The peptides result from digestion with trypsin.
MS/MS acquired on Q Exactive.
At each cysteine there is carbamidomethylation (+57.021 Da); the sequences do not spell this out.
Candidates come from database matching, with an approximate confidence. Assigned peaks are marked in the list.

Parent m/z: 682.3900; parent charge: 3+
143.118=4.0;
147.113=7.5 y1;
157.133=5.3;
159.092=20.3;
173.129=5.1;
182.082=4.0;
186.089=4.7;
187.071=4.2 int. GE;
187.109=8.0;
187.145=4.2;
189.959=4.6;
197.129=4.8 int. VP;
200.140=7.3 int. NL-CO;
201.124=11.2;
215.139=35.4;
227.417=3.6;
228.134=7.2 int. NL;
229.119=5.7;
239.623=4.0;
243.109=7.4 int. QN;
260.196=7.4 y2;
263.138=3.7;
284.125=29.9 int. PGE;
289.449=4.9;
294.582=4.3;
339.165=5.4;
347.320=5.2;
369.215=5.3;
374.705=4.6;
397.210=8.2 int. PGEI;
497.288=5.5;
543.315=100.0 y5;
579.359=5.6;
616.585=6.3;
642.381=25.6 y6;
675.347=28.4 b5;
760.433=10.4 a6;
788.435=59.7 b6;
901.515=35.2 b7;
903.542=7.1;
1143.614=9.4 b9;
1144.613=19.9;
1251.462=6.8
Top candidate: LREEFLIQNLFVPGEIK, probability 0.90
Mods: none; Calculated mass: 2044.1357 Da; Cleavages seen: 8 of 16; Measured neutral mass: 2044.148 Da; Order taken from the database: L1-F5, Q8-N9, L10-F11, P13-E15